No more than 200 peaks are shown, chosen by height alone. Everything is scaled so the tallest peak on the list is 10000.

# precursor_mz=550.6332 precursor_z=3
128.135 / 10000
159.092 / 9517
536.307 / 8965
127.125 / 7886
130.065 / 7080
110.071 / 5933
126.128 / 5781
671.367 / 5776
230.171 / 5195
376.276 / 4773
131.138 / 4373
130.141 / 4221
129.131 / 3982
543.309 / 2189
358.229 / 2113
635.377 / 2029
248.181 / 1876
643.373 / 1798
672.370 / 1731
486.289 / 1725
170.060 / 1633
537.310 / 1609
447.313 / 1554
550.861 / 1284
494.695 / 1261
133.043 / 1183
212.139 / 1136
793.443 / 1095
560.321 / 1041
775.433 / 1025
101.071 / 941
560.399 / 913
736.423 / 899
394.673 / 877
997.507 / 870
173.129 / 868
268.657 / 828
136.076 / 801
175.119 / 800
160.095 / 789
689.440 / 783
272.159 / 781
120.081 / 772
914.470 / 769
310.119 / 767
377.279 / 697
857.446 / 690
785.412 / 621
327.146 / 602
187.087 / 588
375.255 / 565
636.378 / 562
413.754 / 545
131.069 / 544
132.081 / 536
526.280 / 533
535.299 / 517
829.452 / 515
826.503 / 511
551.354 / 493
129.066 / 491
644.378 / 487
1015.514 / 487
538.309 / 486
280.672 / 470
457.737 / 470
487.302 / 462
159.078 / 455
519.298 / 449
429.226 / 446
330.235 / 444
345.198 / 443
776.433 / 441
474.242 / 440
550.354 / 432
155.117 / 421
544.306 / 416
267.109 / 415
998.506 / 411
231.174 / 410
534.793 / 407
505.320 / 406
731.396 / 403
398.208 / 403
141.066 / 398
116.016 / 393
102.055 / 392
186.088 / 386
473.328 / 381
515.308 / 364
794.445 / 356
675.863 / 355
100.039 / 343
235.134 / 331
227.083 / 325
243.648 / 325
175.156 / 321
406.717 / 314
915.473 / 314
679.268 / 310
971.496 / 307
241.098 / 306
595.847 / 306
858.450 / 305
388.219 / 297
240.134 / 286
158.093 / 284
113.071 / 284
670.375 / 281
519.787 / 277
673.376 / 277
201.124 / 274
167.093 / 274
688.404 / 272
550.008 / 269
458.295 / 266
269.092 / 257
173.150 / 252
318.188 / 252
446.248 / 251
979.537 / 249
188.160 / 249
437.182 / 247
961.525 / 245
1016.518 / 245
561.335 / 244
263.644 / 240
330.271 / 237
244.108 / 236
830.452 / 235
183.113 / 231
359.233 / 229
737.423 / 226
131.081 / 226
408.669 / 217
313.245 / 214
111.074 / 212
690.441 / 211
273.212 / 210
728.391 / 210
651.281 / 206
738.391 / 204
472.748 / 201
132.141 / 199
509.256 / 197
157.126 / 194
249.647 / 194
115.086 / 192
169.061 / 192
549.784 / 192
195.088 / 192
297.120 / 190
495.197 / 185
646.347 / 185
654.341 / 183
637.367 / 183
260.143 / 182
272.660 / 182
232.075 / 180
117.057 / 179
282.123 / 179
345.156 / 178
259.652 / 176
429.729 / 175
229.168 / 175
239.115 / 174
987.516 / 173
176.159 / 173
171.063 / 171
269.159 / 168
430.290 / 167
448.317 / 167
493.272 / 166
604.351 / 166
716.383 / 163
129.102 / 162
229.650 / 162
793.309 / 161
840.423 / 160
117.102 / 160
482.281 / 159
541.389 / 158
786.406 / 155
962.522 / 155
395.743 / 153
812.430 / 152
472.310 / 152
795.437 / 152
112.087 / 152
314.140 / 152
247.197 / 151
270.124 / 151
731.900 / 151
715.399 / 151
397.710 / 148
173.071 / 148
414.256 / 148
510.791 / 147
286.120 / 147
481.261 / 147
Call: (+229.16)-QQGQWGTVC(+57.02)K(+229.16) (secure, 99%)
PTMs: a TMT 6/10/11-plex tag on the N-terminus, carbamidomethylation on C9 and a TMT 6/10/11-plex tag on K10
Elemental formula: C66[13C]8H118N18[15N]2O20S
Share of listed intensity explained: 64%
Species: Canis lupus
Neutral mass: 1648.878 Da
Order not fixed by the main ion series: none
Peaks accounted for: 128.135 reporter ion, 159.092 imm. W, 536.307 y2, 127.125 reporter ion, 126.128 reporter ion, 671.367 b4, 230.171 cleaved tag, 376.276 y1, 131.138 reporter ion, 130.141 reporter ion, 129.131 reporter ion, 543.309 b3, 358.229 b1, 635.377 y3, 643.373 a4, 672.370 b4 M+1, 486.289 b2, 537.310 y2 M+1, 133.043 imm. C(cam), 793.443 y5, 775.433 y5-H2O, 101.071 imm. Q, 736.423 y4, 997.507 b7-H2O, 173.129 int. TV-CO, 268.657 y2(2+), 160.095 imm. W M+1, 914.470 b6, 377.279 y1 M+1, 857.446 b5, 327.146 int. WGT-H2O, 636.378 y3 M+1, 526.280 b3-NH3, 829.452 a5, 644.378 a4 M+1, 1015.514 b7, 538.309 y2 M+2, 159.078 int. GT, 330.235 a1, 776.433 y5-H2O M+1, 998.506 b7-H2O M+1, 231.174 cleaved tag M+1, 141.066 int. GT-H2O, 186.088 int. QG, 794.445 y5 M+1, 915.473 b6 M+1, 858.450 b5 M+1, 388.219 y5-H2O(2+), 158.093 int. QG-CO, 673.376 b4 M+2, 201.124 int. TV, 458.295 a2, 318.188 y3(2+), 1016.518 b7 M+1, 244.108 int. WG, 830.452 a5 M+1, 183.113 int. TV-H2O, 359.233 b1 M+1, 737.423 y4 M+1, 131.081 int. GT-CO, 132.141 reporter ion M+1, 654.341 b4-NH3, 260.143 y2-NH3(2+), 345.156 int. WGT, 987.516 a7, 269.159 y2(2+) M+1, 840.423 b5-NH3, 481.261 y6-H2O(2+)

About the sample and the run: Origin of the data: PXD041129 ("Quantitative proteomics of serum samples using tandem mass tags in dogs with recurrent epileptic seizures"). Species of origin: Canis lupus. Recorded for this sample: material: serum. enzyme=trypsin. Instrument of acquisition: Q Exactive.